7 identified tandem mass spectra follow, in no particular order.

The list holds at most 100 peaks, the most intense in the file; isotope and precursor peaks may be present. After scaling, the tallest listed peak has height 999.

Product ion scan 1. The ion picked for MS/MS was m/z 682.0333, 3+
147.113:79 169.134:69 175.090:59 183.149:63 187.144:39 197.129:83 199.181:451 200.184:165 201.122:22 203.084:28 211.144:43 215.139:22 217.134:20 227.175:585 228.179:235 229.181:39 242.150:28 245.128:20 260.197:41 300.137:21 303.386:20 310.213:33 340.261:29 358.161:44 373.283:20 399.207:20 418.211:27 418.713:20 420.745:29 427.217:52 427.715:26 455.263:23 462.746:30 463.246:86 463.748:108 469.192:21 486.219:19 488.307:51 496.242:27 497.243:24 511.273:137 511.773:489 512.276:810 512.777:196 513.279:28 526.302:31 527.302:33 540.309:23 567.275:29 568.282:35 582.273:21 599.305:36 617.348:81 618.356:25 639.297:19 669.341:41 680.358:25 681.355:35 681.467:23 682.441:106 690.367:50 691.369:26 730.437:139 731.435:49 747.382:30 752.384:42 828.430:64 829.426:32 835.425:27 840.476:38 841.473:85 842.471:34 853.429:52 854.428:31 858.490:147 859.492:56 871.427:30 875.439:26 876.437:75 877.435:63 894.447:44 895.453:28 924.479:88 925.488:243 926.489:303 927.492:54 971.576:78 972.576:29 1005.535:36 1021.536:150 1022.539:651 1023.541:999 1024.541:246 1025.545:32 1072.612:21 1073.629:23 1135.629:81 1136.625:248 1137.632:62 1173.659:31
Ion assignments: 147.113: y1, 175.090: a2, 187.144: y3^2, 203.084: b2, 260.197: y2, 300.137: b3, 373.283: y3, 399.207: b4, 420.745: y7-18^2, 488.307: y4, 617.348: y5, 618.356: y5 13C, 730.437: y6, 731.435: y6 13C, 840.476: y7-18, 841.473: y7-17, 842.471: y7-17 13C, 858.490: y7, 859.492: y7 13C, 871.427: b8, 971.576: y8, 972.576: y8 13C, 1072.612: y9, 1173.659: y10
Top hit: MAPVITEETTLQLEDIIK - 90%
PTMs: none; Chemical formula: C90H154N20O31S; Share of listed intensity explained: 13%; Backbone bonds with an ion: 13 of 17; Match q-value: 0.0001

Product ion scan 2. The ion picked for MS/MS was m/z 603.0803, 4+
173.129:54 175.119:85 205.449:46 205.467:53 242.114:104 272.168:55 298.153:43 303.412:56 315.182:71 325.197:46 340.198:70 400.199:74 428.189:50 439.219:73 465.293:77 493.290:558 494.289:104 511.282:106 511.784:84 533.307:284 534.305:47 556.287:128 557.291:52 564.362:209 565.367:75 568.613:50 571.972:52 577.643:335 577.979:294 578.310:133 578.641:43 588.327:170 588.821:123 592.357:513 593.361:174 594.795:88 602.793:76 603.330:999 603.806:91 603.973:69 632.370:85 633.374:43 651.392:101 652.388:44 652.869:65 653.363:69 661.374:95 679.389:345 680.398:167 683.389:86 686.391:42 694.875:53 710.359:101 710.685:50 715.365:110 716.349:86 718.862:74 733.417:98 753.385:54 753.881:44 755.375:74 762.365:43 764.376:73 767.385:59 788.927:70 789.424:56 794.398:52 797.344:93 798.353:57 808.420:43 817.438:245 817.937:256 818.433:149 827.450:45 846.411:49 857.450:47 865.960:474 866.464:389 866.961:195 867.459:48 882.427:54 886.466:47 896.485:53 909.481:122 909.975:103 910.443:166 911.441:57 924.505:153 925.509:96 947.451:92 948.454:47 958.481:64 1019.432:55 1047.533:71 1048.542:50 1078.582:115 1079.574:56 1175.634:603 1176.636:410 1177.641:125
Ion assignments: 242.114: int SPG, 315.182: y2-18, 325.197: b3, 340.198: b7^2, 465.293: a5, 493.290: b5, 494.289: b5 13C, 511.282: y9^2, 511.784: y9^2 13C, 556.287: int PGSWK, 557.291: int PGSWK 13C, 564.362: a6, 565.367: a6 13C, 577.643: y16^3, 577.979: y16^3 13C, 578.310: y16^3 13C2, 578.641: y16^3 13C3, 588.327: y11^2, 592.357: b6, 593.361: b6 13C, 651.392: a7, 661.374: b7-18, 679.389: b7, 680.398: b7 13C, 683.389: y5, 694.875: b14^2, 788.927: y14^2, 789.424: y14^2 13C, 808.420: y15-18^2, 817.438: y15^2, 817.937: y15^2 13C, 818.433: y15^2 13C2, 827.450: y7, 857.450: y16-17^2, 865.960: y16^2, 866.464: y16^2 13C, 866.961: y16^2 13C2, 867.459: y16^2 13C3, 909.481: y17^2, 909.975: y17^2 13C, 924.505: y8, 925.509: y8 13C, 1078.582: y10, 1175.634: y11, 1176.636: y11 13C, 1177.641: y11 13C2
Top hit: RPAPAVSPGSWKPGPPGSPRPWK - 99%
PTMs: none; Chemical formula: C112H169N33O27; Share of listed intensity explained: 63%; Backbone bonds with an ion: 12 of 22; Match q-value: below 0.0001

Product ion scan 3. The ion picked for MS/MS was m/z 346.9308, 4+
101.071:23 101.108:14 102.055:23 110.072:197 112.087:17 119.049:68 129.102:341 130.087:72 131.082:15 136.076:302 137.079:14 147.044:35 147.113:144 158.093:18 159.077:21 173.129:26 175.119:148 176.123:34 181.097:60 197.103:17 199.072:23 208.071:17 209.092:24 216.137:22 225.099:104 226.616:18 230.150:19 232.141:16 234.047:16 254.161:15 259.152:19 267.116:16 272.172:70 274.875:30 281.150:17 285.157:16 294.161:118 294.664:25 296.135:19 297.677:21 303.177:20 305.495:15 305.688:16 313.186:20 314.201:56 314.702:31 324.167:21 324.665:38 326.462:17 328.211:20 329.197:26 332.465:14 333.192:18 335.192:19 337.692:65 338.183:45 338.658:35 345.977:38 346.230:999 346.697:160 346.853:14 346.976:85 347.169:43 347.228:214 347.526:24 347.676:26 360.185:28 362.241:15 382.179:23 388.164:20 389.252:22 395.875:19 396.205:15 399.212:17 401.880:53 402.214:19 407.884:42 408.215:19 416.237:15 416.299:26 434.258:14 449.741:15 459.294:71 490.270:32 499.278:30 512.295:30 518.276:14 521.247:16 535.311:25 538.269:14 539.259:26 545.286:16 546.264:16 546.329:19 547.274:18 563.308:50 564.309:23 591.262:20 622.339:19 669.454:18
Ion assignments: 101.071: immonium Q, 101.108: immonium K, 110.072: immonium H, 129.102: y1-18, 130.087: y1-17, 136.076: immonium Y, 137.079: immonium Y 13C, 147.113: y1, 230.150: y4^2, 313.186: int PSK, 324.167: int SHV, 333.192: y9^3, 362.241: y3, 388.164: b3, 407.884: y11^3, 408.215: y11^3 13C, 449.741: y8^2, 459.294: y4, 490.270: y9-18^2, 499.278: y9^2, 546.329: y5
Top hit: YSHVSQHSPSKK - 99%
PTMs: none; Chemical formula: C60H93N19O19; Share of listed intensity explained: 28%; Backbone bonds with an ion: 7 of 11; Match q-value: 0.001

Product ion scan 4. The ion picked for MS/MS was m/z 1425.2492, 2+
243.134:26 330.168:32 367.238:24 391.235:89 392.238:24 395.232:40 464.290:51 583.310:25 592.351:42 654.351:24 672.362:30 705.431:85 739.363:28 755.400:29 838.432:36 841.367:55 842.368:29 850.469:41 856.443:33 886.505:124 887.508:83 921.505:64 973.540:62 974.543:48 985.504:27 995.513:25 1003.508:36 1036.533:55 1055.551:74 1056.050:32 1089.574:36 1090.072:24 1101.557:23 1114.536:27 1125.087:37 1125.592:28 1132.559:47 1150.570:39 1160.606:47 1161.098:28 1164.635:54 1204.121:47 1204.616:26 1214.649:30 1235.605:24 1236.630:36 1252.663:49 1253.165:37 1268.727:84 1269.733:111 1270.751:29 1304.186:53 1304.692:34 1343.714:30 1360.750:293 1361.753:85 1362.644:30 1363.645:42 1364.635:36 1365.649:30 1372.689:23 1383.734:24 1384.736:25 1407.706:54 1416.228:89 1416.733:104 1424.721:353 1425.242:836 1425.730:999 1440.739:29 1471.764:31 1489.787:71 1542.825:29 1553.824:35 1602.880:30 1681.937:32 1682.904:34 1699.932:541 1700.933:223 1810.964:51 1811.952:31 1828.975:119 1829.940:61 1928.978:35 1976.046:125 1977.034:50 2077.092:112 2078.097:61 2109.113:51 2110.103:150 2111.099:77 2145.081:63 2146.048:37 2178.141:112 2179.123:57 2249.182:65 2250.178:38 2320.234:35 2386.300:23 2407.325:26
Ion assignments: 243.134: b2, 330.168: b3, 464.290: y4, 583.310: b6-18, 592.351: y5, 654.351: b7-18, 672.362: b7, 705.431: y6, 755.400: b8-18, 850.469: y15^2, 856.443: b9-18, 921.505: y8, 1003.508: b10-18, 1036.533: y9, 1089.574: y19^2, 1090.072: y19^2 13C, 1125.087: y20^2, 1125.592: y20^2 13C, 1132.559: b11-18, 1150.570: b11, 1160.606: y21^2, 1161.098: y21^2 13C, 1164.635: y10, 1204.121: y22^2, 1204.616: y22^2 13C, 1304.186: y24^2, 1304.692: y24^2 13C, 1343.714: y12-17, 1360.750: y12, 1361.753: y12 13C, 1416.228: prec-18^2, 1416.733: prec-18^2 13C, 1425.242: prec^2, 1471.764: y13-18, 1489.787: y13, 1602.880: y14, 1681.937: y15-18, 1682.904: y15-17, 1699.932: y15, 1700.933: y15 13C, 1810.964: y16-18, 1828.975: y16, 1928.978: b18, 1976.046: y17, 1977.034: y17 13C, 2077.092: y18, 2078.097: y18 13C, 2145.081: b20, 2178.141: y19, 2249.182: y20, 2250.178: y20 13C, 2320.234: y21
Top hit: LESLSAATTFEPLEPVKDTDIQGFLK - 99%
PTMs: none; Chemical formula: C129H205N29O43; Share of listed intensity explained: 56%; Backbone bonds with an ion: 19 of 25; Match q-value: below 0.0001

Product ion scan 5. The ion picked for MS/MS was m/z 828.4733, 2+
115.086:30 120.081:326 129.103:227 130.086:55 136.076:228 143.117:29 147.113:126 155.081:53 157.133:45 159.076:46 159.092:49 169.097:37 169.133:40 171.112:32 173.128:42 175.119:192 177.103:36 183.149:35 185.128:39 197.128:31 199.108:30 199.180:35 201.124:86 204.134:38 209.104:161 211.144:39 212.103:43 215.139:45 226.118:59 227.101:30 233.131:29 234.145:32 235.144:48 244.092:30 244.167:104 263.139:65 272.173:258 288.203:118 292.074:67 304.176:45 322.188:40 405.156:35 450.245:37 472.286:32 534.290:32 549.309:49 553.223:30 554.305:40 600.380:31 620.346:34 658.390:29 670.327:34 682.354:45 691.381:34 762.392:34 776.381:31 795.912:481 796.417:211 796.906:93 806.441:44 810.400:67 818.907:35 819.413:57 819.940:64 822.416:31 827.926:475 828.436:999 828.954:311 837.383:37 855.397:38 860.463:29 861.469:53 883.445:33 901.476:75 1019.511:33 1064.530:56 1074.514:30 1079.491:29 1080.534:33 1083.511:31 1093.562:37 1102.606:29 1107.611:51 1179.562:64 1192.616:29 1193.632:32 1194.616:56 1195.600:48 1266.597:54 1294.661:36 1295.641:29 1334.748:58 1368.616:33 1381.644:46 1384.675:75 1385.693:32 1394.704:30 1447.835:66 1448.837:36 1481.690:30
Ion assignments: 129.103: y1-18, 130.086: y1-17, 147.113: y1, 204.134: y2, 209.104: b2, 304.176: b3-18, 322.188: b3, 450.245: b5, 549.309: b6, 554.305: y6, 620.346: b7, 682.354: y7, 691.381: b14^2, 819.940: prec-17^2, 1107.611: y11, 1334.748: y14, 1447.835: y15, 1448.837: y15 13C
Top hit: HALGAVAQLLQHAAAGK - 99%
PTMs: none; Chemical formula: C73H122N24O20; Share of listed intensity explained: 15%; Backbone bonds with an ion: 10 of 16; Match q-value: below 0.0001

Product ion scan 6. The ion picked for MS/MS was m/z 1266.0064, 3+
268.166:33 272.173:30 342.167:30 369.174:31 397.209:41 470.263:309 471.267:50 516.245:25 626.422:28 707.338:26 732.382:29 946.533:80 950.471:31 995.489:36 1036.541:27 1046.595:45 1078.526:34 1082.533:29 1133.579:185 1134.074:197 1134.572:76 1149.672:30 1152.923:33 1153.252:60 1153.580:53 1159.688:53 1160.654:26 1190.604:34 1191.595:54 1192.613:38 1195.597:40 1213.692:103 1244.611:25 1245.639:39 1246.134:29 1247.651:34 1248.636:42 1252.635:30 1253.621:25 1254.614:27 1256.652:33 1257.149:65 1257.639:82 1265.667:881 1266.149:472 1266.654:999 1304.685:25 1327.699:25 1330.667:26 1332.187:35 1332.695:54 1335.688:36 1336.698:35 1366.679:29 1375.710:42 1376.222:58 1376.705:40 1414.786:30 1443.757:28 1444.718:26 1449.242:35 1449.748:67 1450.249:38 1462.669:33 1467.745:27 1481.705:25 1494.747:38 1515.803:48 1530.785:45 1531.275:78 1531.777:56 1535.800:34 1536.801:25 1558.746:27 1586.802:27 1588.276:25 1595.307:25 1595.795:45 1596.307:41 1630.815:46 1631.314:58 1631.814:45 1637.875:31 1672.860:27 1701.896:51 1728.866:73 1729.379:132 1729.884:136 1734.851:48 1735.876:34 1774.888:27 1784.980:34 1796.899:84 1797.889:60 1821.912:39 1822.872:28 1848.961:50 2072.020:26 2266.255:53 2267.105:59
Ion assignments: 268.166: int PVA, 397.209: int PVAE, 470.263: y4, 471.267: y4 13C, 707.338: int PVAEYF, 732.382: y6, 1036.541: y18^2, 1046.595: b9, 1133.579: y20^2, 1134.074: y20^2 13C, 1134.572: y20^2 13C2, 1152.923: y31^3, 1153.252: y31^3 13C, 1153.580: y31^3 13C2, 1245.639: y22-17^2, 1246.134: y22-17^2 13C, 1332.187: y24^2, 1332.695: y24^2 13C, 1366.679: y25-18^2, 1375.710: y25^2, 1376.222: y25^2 13C, 1449.242: y26^2, 1449.748: y26^2 13C, 1450.249: y26^2 13C2, 1530.785: y27^2, 1531.275: y27^2 13C, 1531.777: y27^2 13C2, 1586.802: y28-17^2, 1595.307: y28^2, 1595.795: y28^2 13C, 1596.307: y28^2 13C2, 1630.815: y29^2, 1631.314: y29^2 13C, 1631.814: y29^2 13C2, 1728.866: y31^2, 1729.379: y31^2 13C, 1729.884: y31^2 13C2, 1734.851: y15, 1821.912: y16, 2072.020: y18
Top hit: LLLPVAEYFSGVQLPPHLSPFVTEKEGDYVPPEK - 90%
PTMs: none; Chemical formula: C180H271N39O51; Share of listed intensity explained: 36%; Backbone bonds with an ion: 13 of 33; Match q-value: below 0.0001

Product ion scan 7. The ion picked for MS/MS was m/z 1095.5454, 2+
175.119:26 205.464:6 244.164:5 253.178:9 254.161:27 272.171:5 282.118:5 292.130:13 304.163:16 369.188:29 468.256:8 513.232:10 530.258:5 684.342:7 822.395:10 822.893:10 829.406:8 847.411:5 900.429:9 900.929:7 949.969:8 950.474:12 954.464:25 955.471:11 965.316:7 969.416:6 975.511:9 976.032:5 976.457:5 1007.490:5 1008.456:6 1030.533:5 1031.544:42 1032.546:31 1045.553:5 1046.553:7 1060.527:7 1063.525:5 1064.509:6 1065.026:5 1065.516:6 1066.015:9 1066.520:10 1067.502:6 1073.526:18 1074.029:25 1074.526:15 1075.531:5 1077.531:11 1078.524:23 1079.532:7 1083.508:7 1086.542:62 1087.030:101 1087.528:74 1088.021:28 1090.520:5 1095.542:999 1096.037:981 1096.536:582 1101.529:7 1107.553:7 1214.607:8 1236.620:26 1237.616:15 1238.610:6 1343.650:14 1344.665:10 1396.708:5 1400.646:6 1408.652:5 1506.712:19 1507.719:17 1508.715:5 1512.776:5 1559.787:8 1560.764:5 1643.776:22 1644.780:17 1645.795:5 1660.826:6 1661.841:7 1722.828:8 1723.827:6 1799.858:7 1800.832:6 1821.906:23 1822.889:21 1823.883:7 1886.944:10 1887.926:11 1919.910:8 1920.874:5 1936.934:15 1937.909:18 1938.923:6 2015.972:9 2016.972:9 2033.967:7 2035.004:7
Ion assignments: 175.119: y1, 254.161: b2, 304.163: y2, 369.188: b3, 468.256: b4, 513.232: y4-17, 530.258: y4, 822.395: b8-17, 954.464: b9, 955.471: b9 13C, 1083.508: b10, 1086.542: prec-18^2, 1087.030: prec-17^2, 1087.528: prec-17^2 13C, 1088.021: prec-17^2 13C2, 1090.520: y9-17, 1095.542: prec^2, 1096.037: prec^2 13C, 1096.536: prec^2 13C2, 1107.553: y9, 1236.620: y10, 1237.616: y10 13C, 1238.610: y10 13C2, 1396.708: b13, 1408.652: y12, 1559.787: b14, 1643.776: b15-17, 1644.780: b15-17 13C, 1645.795: b15-17 13C2, 1660.826: b15, 1661.841: b15 13C, 1722.828: y15, 1723.827: y15 13C, 1821.906: y16, 1886.944: b17, 1919.910: y17-17, 1936.934: y17, 2015.972: b18, 2016.972: b18 13C, 2033.967: y18
Top hit: RPDVSVQGDEVTLYTPEER - 99%
PTMs: none; Chemical formula: C93H148N26O35; Share of listed intensity explained: 85%; Backbone bonds with an ion: 12 of 18; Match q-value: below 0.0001

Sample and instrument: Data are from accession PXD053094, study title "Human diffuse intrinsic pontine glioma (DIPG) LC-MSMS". The biological source of the sample is Homo sapiens. Sample conditions: material: anti-Flag immunoprecipitate from whole-cell lysate; extract: Flag affinity pull-down, SDS-PAGE gel bands. For digestion, trypsin was used. Recorded with HCD fragmentation (instrument: Q Exactive HF).